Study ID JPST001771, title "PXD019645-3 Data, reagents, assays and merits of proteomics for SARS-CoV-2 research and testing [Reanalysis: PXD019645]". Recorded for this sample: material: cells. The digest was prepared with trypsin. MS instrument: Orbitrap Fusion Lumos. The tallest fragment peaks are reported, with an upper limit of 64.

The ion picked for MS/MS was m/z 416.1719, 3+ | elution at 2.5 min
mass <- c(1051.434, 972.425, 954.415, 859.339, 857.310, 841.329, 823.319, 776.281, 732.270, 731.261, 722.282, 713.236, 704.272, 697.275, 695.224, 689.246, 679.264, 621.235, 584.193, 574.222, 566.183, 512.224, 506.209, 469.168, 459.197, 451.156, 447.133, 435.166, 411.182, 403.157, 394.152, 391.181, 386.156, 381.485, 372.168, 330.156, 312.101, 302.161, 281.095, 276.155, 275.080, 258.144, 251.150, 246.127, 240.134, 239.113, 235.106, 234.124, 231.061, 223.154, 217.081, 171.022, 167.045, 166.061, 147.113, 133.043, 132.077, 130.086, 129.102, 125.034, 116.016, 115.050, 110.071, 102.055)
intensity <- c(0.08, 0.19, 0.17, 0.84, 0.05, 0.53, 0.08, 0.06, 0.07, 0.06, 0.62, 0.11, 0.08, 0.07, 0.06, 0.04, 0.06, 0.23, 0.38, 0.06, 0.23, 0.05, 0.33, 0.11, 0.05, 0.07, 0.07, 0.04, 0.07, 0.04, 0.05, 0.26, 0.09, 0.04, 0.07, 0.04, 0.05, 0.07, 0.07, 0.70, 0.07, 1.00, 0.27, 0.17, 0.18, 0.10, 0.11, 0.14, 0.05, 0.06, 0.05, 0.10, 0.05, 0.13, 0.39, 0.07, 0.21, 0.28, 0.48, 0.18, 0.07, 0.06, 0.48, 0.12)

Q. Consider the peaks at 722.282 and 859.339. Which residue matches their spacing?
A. Observed difference: 137.057. Matching residue: histidine (H). Residue mass: 137.059.

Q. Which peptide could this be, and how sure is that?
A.
1. NC[Carbamidomethyl]IHTDDDEK, 0.99

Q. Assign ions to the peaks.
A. 102.06 is imm E, 110.07 is imm H, 129.10 is y1-H2O, 130.09 is y1-NH3, 133.04 is imm C(cam), 147.11 is y1, 217.08 is internal TD, 223.15 is internal IH-CO, 231.06 is internal DD, 239.11 is internal HT, 251.15 is internal IH, 258.14 is y2-H2O, 275.08 is b2, 276.16 is y2, 391.18 is y3, 411.18 is internal C[Carbamidomethyl]IH, 447.13 is internal TDDD, 469.17 is internal HTDD, 506.21 is y4, 512.22 is internal C[Carbamidomethyl]IHT, 621.24 is y5, 704.27 is y6-H2O, 722.28 is y6, 841.33 is y7-H2O, 859.34 is y7, 954.42 is y8-H2O, 972.43 is y8

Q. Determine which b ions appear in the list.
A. b2.

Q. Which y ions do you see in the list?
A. y1, y2, y3, y4, y5, y6, y7 and y8.

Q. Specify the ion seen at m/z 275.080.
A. The peak at m/z 275.080 is the ion b2, which here means the first 2 residues (NC), charge 1+.